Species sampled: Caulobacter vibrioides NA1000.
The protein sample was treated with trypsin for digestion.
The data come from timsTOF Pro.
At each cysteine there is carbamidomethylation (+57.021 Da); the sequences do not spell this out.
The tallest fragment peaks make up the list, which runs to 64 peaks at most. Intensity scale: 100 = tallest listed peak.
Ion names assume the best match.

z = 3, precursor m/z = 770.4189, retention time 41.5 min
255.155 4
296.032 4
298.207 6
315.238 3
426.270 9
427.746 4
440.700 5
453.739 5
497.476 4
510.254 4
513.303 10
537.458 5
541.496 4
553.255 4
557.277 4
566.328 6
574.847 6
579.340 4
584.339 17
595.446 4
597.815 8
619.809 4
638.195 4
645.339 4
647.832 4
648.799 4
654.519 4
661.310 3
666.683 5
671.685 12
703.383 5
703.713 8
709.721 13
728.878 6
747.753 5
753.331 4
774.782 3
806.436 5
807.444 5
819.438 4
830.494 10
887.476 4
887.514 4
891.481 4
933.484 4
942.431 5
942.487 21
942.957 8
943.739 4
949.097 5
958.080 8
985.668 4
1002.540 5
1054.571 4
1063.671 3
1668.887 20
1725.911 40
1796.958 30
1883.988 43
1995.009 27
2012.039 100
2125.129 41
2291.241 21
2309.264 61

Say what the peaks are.
830.494 y8; 887.514 y9; 1002.540 y10; 806.436 y15 2+; 1668.887 y16; 1725.911 y17; 1796.958 y18; 1883.988 y19; 942.487 y19 2+; 2012.039 y20; 2125.129 y21; 298.207 b3; 426.270 b4; 513.303 b5; 584.339 b6; 427.746 b9 2+; 597.815 b12 2+; 933.484 b19 2+; 1995.009 y20-NH3; 566.328 b6-H2O; 645.339 b13-H2O 2+

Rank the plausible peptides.
ALIQSAGGRPDQLDGGVETLLAK, probability 0.99

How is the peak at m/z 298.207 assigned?
m/z 298.207 is due to b3, that is, the first 3 residues (ALI), charge 1+.

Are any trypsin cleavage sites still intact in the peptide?
No.

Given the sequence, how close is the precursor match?
Compared with the calculated m/z (770.4202), the error amounts to -1.6 ppm.